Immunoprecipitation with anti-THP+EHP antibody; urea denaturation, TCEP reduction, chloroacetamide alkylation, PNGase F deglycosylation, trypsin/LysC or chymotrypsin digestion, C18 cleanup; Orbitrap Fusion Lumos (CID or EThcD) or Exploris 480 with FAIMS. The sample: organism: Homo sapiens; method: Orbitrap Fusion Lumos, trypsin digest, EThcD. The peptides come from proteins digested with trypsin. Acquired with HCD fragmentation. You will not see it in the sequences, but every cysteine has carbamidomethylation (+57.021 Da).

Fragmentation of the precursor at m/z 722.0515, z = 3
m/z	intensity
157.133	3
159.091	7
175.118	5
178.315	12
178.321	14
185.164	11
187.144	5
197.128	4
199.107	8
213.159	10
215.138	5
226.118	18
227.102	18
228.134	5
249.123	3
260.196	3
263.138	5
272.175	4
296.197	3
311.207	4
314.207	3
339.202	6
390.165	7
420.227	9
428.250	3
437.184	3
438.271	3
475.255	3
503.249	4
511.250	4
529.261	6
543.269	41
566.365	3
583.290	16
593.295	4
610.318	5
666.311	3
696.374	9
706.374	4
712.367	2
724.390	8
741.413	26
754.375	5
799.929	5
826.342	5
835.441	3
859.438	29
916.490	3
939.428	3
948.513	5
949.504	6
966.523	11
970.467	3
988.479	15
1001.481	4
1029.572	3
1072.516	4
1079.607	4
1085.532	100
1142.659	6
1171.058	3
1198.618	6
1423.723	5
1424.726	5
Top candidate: VLTIENAPQIPEYLYCLK
Certainty: 0.75
Could also be: VLTLENAPQIPEYLYCLK 0.25
Fragment annotation, assuming the first: 260.20 = y2, 420.23 = y3, 583.29 = y4, 696.37 = y5, 859.44 = y6, 988.48 = y7, 1085.53 = y8, 543.27 = y8^2+, 1198.62 = y9, 1423.72 = y11, 712.37 = y11^2+, 213.16 = b2, 314.21 = b3, 741.41 = b7, 966.52 = b9, 1079.61 = b10, 970.47 = y7-H2O, 296.20 = b3-H2O, 724.39 = b7-NH3, 948.51 = b9-H2O, 949.50 = b9-NH3, 185.16 = a2, 187.14 = int(LT-CO), 197.13 = int(LT-H2O), 199.11 = int(PE-CO), 215.14 = int(LT), 226.12 = int(PQ), 227.10 = int(PE), 339.20 = int(PQI), 390.17 = int(PEY), 437.18 = int(LYC), 503.25 = int(IPEY), 666.31 = int(PEYLY), 826.34 = int(PEYLYC), 1424.73 = y11 isotope